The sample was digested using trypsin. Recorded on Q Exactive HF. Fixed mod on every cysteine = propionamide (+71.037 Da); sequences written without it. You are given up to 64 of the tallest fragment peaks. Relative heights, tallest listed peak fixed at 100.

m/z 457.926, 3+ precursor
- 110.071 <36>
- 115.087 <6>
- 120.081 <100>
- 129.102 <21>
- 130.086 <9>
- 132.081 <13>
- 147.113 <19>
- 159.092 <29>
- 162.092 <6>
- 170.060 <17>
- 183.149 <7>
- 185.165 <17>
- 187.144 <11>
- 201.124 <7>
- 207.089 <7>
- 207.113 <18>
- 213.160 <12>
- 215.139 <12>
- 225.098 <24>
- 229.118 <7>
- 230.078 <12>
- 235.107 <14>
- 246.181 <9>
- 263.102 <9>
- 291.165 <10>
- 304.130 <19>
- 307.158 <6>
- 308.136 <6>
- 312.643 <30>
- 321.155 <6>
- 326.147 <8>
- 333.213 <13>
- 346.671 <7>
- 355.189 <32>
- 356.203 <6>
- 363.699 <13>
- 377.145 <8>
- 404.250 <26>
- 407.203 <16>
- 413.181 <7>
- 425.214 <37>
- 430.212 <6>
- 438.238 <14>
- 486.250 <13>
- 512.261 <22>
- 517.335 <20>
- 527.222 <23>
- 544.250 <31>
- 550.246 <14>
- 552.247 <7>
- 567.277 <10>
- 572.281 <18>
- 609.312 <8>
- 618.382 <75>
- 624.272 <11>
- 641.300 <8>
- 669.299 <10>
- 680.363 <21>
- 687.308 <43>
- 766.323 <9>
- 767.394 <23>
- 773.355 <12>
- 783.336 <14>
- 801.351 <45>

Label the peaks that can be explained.
147.113 -> y1 | 246.181 -> y2 | 333.213 -> y3 | 404.250 -> y4 | 517.335 -> y5 | 618.382 -> y6 | 430.212 -> b3 | 544.250 -> b4 | 641.300 -> b5 | 321.155 -> b5^2 | 129.102 -> y1-H2O | 130.086 -> y1-NH3 | 413.181 -> b3-NH3 | 527.222 -> b4-NH3 | 624.272 -> b5-NH3 | 312.643 -> b5-NH3^2 | 159.092 -> W immonium

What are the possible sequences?
WDKNPLTLASVK (firm)

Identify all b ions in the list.
b3, b4 and b5.

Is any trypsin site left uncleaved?
1 altogether: after K3.

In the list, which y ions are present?
y1, y2, y3, y4, y5 and y6.

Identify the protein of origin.
PGM2 protein (PGM2, A6QQ11), residues 40 to 51.